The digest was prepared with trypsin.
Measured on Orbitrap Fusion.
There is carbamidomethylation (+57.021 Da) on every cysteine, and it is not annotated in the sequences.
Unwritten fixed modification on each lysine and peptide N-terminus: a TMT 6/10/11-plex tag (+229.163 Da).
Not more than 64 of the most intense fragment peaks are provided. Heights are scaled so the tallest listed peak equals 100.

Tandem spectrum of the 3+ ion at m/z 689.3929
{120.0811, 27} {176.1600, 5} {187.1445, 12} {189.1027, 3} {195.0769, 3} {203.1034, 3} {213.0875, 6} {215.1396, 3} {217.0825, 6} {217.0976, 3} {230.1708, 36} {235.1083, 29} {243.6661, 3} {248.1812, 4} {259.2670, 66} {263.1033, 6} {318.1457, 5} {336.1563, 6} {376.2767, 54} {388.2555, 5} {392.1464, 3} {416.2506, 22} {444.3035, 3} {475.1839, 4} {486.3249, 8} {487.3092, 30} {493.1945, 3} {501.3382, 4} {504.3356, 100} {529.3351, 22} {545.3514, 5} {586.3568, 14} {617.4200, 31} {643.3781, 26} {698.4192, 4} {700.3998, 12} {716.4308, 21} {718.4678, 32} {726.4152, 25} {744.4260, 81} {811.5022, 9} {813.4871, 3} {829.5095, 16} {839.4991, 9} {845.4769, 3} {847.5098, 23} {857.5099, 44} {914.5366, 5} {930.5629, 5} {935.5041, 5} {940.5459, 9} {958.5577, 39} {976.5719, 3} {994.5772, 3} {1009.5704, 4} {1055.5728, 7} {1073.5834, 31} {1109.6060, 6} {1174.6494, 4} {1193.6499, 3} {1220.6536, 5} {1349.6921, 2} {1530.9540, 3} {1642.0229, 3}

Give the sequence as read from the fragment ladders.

The precursor at m/z 689.3929 with charge 3+ has a neutral mass of 2065.157 Da.

y series, reading in from the C-terminus, initial value water plus a proton (19.018):
y1 376.2767: +357.2589 = K(+229.16)
y2 504.3356: +128.0589 = Q
y3 617.4200: +113.0844 = L/I
y4 718.4678: +101.0478 = T
y5 847.5098: +129.0420 = E
y6 994.5772: +147.0674 = F
From the final y ion to the full peptide (MH+): 1071.59 = an unresolved gap

The b series is read from the N-terminus and starts from a proton (1.007):
b1 416.2506: +415.2433 = W with the terminal +229.16
b2 529.3351: +113.0845 = L/I
b3 586.3568: +57.0217 = G
b4 643.3781: +57.0213 = G
b5 744.4260: +101.0479 = T
b6 857.5099: +113.0839 = L/I
b7 958.5577: +101.0478 = T

The complement of y 994.5772 lies 114.04 from b 958.5577: N

matched_peptide = WLGGTLTNFETIQK; calculated_mass = 2065.161 Da. The masses do not tell L from I, so that choice is not read from the ladders.

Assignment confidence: 0.99
Peak assignments:
immonium F	120.0811
int. TL-CO	187.1445
int. TL	215.1396
cleaved tag	230.1708
y(1)	376.2767
a(1)	388.2555
b(1)	416.2506
y(2)-H2O	486.3249
y(2)-NH3	487.3092
a(2)	501.3382
y(2)	504.3356
b(2)	529.3351
b(3)	586.3568
y(3)	617.4200
b(4)	643.3781
a(5)	716.4308
y(4)	718.4678
b(5)-H2O	726.4152
b(5)	744.4260
a(6)	829.5095
b(6)-H2O	839.4991
y(5)	847.5098
b(6)	857.5099
a(7)	930.5629
b(7)-H2O	940.5459
b(7)	958.5577
y(6)-H2O	976.5719
y(6)	994.5772
b(8)-NH3	1055.5728